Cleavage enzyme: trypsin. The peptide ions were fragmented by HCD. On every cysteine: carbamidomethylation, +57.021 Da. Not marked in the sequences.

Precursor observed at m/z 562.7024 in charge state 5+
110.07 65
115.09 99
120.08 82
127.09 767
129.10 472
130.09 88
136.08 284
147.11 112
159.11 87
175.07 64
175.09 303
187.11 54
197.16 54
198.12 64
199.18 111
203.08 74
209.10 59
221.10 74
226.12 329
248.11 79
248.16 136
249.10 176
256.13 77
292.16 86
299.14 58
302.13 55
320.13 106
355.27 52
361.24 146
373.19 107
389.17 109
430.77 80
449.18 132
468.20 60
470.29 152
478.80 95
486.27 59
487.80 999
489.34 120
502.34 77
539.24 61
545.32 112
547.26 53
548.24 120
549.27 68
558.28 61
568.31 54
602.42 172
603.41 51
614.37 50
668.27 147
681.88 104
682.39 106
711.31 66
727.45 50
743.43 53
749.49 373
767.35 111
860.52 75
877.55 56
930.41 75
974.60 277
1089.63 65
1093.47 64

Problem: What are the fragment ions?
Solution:
y_1 +K 147.11
y_2 +T 248.16
y_3 +L 361.24
y_4 +K 489.34
y_5 +L 602.42
y_6 +F 749.49
y_7 +Q 877.55
y_8 +P 974.60
y_8(2+) 487.80
y_9 +D 1089.63
y_9(2+) 545.32
y_12(2+) +SSV 681.88
b_2 +AM 203.08
b_4 +QH 468.20
b_5 +A 539.24
b_7 +EV 767.35
b_8 +Y 930.41
b_9 +Y 1093.47
y_1-18 129.10
y_1-17 130.09
y_7-17 860.52
y_7-17(2+) 430.77
y_8-18(2+) 478.80
a_2 175.09
int SV-28 159.11
int SS 175.07
int SV 187.11
int PQ-28 198.12
int HA 209.10
int PQ 226.12
int YK 292.16
int SVD 302.13
int KLI 355.27
int PQF 373.19
int SSVD 389.17
int PQFL 486.27
int FLKL 502.34
int YYKL 568.31
int PQFLKL 727.45
imm H 110.07
imm F 120.08
imm Y 136.08
y_12(2+) iso1 682.39

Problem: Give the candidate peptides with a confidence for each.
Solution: AMQHAEVYYKLISSVDPQFLKLTK [99%]

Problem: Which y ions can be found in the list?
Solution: y1, y2, y3, y4, y5, y6, y7, y8, y9 and y12.